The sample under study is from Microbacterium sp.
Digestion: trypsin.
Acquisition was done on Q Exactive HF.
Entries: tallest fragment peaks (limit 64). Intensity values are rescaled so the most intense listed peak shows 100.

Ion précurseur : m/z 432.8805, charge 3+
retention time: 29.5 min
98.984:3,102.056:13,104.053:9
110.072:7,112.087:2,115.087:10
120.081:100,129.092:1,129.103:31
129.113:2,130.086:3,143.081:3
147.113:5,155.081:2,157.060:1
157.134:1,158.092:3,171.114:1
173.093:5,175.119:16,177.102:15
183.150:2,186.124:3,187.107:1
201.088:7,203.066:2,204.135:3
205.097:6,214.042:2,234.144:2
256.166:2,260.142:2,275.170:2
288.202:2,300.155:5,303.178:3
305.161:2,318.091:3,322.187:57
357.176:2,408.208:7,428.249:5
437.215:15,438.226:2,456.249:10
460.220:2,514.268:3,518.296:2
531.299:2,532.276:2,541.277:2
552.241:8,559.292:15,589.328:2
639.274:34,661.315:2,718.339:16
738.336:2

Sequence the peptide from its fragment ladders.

Precursor (3+) at m/z 432.8805: neutral mass 1295.620 Da.

Reading the y ions from the C-terminus, with water plus a proton (19.018) as the start:
y1 175.119: +156.101 = R
y2 322.187: +147.068 = F
y3 437.215: +115.028 = D
y4 552.241: +115.026 = D
y5 639.274: +87.033 = S
y6 738.336: +99.062 = V
Gap from the last y ion to MH+: 558.29 = a gap, left open

The b ions, taken from the N-terminus, build up from a proton (1.007):
b2 260.142: +259.135 = a gap that may be K + M (this step gives no order)
b4 460.220: +200.078 = a gap that may be A + E (this step gives no order)
b5 559.292: +99.072 = V

Combined: <259.135><200.078>VVSDDFR. These steps give only the mass of each gap.

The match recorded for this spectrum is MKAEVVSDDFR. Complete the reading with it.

259.135 = MK (calculated 259.135)
200.078 = AE (calculated 200.080)
Whole peptide: calculated 1295.618 Da, measured 1295.620.

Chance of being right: 99%
Peak annotations:
175.119  y1
322.187  y2
437.215  y3
552.241  y4
639.274  y5
738.336  y6
260.142  b2
460.220  b4
559.292  b5
158.092  y1-17
305.161  y2-17
541.277  b5-18
531.299  a5
173.093  int. AE-28
187.107  int. VS
201.088  int. AE
203.066  int. SD
300.155  int. AEV
318.091  int. SDD
428.249  int. KAEV
102.056  imm. E
104.053  imm. M
112.087  imm. R-17
120.081  imm. F
129.113  imm. R